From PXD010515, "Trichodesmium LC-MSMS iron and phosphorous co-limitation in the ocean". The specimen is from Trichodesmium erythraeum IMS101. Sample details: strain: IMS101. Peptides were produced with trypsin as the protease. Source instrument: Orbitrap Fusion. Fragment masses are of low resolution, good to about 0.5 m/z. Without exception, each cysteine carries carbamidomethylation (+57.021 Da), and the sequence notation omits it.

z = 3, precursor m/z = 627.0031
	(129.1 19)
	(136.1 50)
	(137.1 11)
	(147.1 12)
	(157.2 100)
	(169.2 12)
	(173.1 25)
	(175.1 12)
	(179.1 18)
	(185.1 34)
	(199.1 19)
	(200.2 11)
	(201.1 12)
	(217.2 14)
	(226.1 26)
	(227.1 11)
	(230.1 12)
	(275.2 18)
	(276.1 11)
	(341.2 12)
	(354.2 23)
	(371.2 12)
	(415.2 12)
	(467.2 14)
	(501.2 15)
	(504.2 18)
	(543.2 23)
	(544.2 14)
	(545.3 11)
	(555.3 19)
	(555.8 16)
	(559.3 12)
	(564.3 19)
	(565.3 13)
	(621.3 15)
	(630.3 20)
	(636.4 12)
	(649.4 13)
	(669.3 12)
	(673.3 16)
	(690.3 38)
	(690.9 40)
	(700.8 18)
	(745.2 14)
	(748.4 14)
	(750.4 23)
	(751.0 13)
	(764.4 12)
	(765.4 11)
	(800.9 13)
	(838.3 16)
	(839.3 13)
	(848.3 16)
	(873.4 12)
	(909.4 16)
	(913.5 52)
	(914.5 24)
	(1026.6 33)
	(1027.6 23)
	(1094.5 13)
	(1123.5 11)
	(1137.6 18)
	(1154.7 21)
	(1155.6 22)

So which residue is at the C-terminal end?
That is lysine (K).

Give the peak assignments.
y1 +K	147.1
y2 +K	275.2
y5 +FTI	636.4
y6 +N	750.4
y7 +Y	913.5
y8 +I	1026.6
y9 +Q	1154.7
y11++ +PQ	690.9
b2 +AI	185.1
y3-NH3	371.2
y9-NH3	1137.6
a2	157.2
precursor-H2O+++	621.3
immonium Y	136.1
y7 isotope	914.5
y8 isotope	1027.6

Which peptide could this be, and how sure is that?
AIAEDPQQIYNFTIKK, 0.99